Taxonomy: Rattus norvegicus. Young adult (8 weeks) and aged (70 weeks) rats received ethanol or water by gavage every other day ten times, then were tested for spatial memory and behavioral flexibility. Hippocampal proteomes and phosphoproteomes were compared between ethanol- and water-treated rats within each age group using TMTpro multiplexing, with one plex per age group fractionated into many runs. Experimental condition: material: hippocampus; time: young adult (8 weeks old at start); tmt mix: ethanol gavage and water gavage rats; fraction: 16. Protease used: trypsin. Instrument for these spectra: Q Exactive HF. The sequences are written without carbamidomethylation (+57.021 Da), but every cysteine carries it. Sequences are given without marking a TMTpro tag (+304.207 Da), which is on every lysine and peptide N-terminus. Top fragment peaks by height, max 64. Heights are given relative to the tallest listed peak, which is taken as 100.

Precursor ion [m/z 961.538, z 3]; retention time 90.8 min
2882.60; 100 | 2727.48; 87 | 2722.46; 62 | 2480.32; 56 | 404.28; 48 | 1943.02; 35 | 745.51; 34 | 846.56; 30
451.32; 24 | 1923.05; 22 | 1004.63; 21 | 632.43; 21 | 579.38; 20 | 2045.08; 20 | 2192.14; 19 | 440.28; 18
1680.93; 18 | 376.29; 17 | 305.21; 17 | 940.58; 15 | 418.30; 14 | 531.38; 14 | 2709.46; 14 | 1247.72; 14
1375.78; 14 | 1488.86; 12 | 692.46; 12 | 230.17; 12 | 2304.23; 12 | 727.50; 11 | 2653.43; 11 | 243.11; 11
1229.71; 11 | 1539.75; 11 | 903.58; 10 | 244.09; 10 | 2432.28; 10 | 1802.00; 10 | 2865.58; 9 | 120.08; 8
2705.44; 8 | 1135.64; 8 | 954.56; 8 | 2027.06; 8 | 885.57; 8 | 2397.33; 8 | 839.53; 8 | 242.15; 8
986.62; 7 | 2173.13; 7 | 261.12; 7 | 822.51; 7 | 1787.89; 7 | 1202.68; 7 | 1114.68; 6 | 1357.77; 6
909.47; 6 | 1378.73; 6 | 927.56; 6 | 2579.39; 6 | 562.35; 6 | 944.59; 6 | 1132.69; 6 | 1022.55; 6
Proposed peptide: VPTVSRPYSFIEFDTFIQK
Estimated confidence: 0.90
Theoretical neutral mass: 2881.5875 Da
Share of listed intensity explained: 36%
Protein's organism: Rattus norvegicus
Measured neutral mass: 2881.592 Da
Order not shown by the fragments: P2-R6, P7-E12, F13-D14
Fragment annotation: {"y1": 451.32, "y2": 579.38, "y3": 692.46, "y4": 839.53, "y5": 940.58, "y7": 1202.68, "b1": 404.28, "b6": 944.59, "b12": 1680.93, "b14": 1943.02, "b17": 2304.23, "b18": 2432.28, "y2-NH3": 562.35, "y4-NH3": 822.51, "b6-NH3": 927.56, "b15-NH3": 2027.06, "b16-H2O": 2173.13, "a1": 376.29, "parent": 2882.60, "immonium F": 120.08, "intact tag": 305.21}